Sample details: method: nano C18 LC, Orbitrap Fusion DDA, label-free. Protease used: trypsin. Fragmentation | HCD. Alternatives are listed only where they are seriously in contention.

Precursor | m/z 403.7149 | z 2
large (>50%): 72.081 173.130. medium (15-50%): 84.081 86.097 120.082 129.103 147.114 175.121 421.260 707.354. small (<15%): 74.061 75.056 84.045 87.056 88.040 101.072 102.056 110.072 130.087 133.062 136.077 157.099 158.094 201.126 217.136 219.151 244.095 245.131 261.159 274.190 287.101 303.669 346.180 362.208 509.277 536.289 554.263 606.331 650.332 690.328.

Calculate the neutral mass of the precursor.
The m/z less the proton mass (1.00728), all multiplied by 2, is 805.415 Da.

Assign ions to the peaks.
175.121 is y1, 274.190 is y2, 421.260 is y3, 536.289 is y4, 650.332 is y5, 707.354 is y6, 157.099 is b2, 158.094 is y1-NH3, 690.328 is y6-NH3, 129.103 is a2, 287.101 is internal-GND, 72.081 is V immonium, 87.056 is N immonium, 88.040 is D immonium, 120.082 is F immonium

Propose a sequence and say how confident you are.
1. VGNDFVR (prob. 99%)

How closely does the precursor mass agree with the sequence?
Calculation gives m/z 403.7114, hence an error of +8.7 ppm.

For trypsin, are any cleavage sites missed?
No, none.